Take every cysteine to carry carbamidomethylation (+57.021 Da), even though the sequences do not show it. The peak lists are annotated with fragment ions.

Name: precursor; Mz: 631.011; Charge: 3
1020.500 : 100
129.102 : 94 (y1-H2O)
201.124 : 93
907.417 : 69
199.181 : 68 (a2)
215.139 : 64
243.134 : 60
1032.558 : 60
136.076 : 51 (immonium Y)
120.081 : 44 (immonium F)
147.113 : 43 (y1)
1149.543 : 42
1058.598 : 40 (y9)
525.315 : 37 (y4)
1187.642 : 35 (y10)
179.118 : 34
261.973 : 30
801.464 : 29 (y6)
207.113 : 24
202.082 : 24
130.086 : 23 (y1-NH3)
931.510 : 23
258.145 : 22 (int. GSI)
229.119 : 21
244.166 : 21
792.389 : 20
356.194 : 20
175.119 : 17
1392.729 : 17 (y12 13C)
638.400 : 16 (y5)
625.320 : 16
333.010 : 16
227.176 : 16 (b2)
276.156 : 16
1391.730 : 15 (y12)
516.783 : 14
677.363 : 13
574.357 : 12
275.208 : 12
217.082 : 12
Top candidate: IISNAGFEGSIYIHQIK via the M+1 peak
Assignment confidence: very likely
Modified residues: none
Formula: C87H136N22O25
Theoretical neutral mass: 1889.0047 Da
Share of listed intensity explained: 40%
Cleavages seen: 8 of 16
Neutral mass: 1890.011 Da (M+1 peak)
Order not fixed by the main ion series: S3-A5, G6-F7, G9-I11, H14-I16

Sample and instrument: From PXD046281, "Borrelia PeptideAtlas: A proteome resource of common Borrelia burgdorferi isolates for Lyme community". The biological source of the sample is Borreliella burgdorferi. Conditions of this sample: run type: fraction series; strain: B31-5A4; extract: total proteome, high pH reversed-phase fractionation; fraction: fraction 10.